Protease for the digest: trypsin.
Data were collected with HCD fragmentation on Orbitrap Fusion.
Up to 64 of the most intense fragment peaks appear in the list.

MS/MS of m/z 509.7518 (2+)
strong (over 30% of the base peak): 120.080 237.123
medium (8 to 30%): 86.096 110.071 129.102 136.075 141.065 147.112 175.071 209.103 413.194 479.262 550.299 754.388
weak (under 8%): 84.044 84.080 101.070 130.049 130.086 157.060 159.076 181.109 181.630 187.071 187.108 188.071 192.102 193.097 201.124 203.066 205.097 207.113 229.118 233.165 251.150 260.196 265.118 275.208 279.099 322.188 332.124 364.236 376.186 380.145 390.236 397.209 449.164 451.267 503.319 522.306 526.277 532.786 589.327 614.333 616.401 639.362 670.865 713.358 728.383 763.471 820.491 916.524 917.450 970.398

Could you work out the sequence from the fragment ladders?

Since the precursor at m/z 509.7518 has charge 2+, its neutral mass is 1017.489 Da.

Reading the y ions from the C-terminus, with water plus a proton (19.018) as the start:
y1 205.097: +186.079 = W
y3 413.194: +208.097 = a gap that fits A + H (order open)
y4 526.277: +113.083 = L/I
y5 639.362: +113.085 = L/I
y6 754.388: +115.026 = D
y7 917.450: +163.062 = Y
Gap from the last y ion to MH+: 101.05 = T

b-ion ladder, read starting at the N-terminus, from a single proton (1.007):
b2 265.118: +264.111 = a gap that fits T + Y (order open)
b3 380.145: +115.027 = D

These singly charged ions give only part of the sequence: TYDLL<gap 208.097>W. Any L could be I.

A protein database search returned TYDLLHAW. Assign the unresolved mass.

The gap of 208.097 is HA, calculated 208.096.
Peptide mass: 1017.492 Da (calculated).

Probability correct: 0.99
Peaks accounted for:
  205.097 y1
  413.194 y3
  526.277 y4
  639.362 y5
  754.388 y6
  917.450 y7
  265.118 b2
  380.145 b3
  237.123 a2
  181.109 int. HA-28
  201.124 int. DL-28
  209.103 int. HA
  229.118 int. DL
  251.150 int. LH
  279.099 int. YD
  322.188 int. LHA
  364.236 int. LLH
  479.262 int. DLLH
  86.096 Imm-L/I
  110.071 Imm-H
  136.075 Imm-Y